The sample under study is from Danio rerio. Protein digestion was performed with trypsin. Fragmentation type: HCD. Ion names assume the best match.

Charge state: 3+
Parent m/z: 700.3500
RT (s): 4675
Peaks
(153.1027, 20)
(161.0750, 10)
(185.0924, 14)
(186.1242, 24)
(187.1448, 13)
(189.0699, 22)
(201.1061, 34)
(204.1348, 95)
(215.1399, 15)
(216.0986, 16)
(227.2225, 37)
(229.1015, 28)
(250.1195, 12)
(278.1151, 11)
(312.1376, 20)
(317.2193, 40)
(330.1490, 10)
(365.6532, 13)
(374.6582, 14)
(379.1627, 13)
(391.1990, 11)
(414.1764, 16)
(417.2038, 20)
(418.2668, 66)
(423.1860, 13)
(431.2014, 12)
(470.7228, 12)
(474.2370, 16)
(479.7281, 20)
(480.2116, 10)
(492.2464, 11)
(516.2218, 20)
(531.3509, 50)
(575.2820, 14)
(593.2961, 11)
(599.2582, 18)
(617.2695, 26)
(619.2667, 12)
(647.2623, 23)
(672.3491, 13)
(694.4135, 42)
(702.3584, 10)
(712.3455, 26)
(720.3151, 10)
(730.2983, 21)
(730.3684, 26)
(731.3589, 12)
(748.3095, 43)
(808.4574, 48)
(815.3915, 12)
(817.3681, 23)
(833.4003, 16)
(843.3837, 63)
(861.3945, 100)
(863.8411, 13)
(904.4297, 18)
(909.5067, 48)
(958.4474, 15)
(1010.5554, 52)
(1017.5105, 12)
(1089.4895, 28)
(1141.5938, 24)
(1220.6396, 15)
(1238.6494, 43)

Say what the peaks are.
204.13 = y2, 317.22 = y3, 418.27 = y4, 531.35 = y5, 694.41 = y6, 808.46 = y7, 909.51 = y8, 1010.56 = y9, 1141.59 = y10, 1238.65 = y11, 189.07 = b2, 647.26 = b6, 748.31 = b7, 374.66 = b7^2, 861.39 = b8, 431.20 = b8^2, 958.45 = b9, 479.73 = b9^2, 1089.49 = b10, 186.12 = y2-H2O, 1220.64 = y11-H2O, 730.30 = b7-H2O, 365.65 = b7-H2O^2, 843.38 = b8-H2O, 470.72 = b9-H2O^2, 161.08 = a2, 619.27 = a6, 720.32 = a7, 833.40 = a8, 187.14 = internal TL-CO, 201.11 = internal PM-CO, 215.14 = internal TL, 216.10 = internal TN, 229.10 = internal PM, 250.12 = internal NY-CO, 278.12 = internal NY, 312.14 = internal PMT-H2O, 330.15 = internal PMT, 379.16 = internal TNY, 391.20 = internal NYL, 480.21 = internal TTNY, 492.25 = internal TNYL

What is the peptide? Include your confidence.
1. MGGTYHTLPMTTNYLTIGK [secure, 99%]